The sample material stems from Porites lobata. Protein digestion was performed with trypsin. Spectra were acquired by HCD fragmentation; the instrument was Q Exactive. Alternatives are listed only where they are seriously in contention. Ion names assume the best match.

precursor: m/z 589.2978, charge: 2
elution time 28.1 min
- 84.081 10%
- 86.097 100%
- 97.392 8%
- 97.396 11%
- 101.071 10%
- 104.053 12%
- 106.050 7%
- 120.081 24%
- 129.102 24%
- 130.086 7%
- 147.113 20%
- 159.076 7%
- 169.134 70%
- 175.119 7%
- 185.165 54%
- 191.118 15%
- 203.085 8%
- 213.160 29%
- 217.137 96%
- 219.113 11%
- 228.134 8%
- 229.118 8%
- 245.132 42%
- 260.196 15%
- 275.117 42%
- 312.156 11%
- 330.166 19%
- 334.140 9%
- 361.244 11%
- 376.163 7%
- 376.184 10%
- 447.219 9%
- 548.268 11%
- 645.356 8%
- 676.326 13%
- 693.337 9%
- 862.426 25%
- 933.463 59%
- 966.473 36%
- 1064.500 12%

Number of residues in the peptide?
Its length is 11 residues.

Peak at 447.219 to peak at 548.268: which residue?
Between the peaks lies a gap of 101.049, matching threonine (T), for which the residue mass is 101.048.

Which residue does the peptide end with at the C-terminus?
Lysine, K.

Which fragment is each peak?
- 147.11: y1
- 376.18: y3
- 447.22: y4
- 548.27: y5
- 676.33: y6
- 862.43: y8
- 933.46: y9
- 1064.50: y10
- 245.13: b2
- 129.10: y1-H2O
- 130.09: y1-NH3
- 217.14: a2
- 159.08: internal AS
- 203.09: internal MA
- 228.13: internal VQ
- 84.08: Imm-K-NH3
- 86.10: Imm-L/I
- 101.07: Imm-Q
- 104.05: Imm-M

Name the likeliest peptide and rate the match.
IMASVQTANDK
Match confidence: firm
Could also be: none